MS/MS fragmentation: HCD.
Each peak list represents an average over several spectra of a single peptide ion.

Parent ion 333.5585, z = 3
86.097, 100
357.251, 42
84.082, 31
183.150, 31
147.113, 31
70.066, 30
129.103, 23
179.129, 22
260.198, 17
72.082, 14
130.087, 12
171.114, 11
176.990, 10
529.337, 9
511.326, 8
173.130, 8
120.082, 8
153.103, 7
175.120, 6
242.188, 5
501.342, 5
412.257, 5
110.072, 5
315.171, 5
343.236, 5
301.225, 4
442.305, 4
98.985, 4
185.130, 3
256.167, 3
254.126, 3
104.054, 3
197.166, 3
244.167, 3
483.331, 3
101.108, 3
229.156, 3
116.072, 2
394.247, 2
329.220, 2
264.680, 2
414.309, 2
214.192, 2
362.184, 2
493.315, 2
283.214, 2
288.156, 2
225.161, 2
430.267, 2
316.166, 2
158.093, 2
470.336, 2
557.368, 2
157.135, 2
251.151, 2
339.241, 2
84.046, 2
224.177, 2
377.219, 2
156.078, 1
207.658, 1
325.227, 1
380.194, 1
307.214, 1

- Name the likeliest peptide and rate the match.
  KITVSIPLK [secure, 99%]

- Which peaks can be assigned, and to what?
  147.11 y1+ | 260.20 y2+ | 357.25 y3+ | 179.13 y3++ | 470.34 y4+ | 557.37 y5+ | 242.19 b2+ | 343.24 b3+ | 442.31 b4+ | 529.34 b5+ | 129.10 y1-H2O+ | 130.09 y1-NH3+ | 339.24 y3-H2O+ | 224.18 b2-H2O+ | 225.16 b2-NH3+ | 325.23 b3-H2O+ | 511.33 b5-H2O+ | 256.17 b5-H2O++ | 101.11 a1+ | 214.19 a2+ | 414.31 a4+ | 501.34 a5+ | 288.16 int(TVS) | 70.07 immonium P | 72.08 immonium V | 84.08 immonium K-NH3 | 86.10 immonium L/I

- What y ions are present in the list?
  y1, y2, y3, y4 and y5.

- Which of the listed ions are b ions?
  b2, b3, b4 and b5.

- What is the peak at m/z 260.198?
  m/z 260.198 is y2+: the last 2 residues (LK), charge 1+.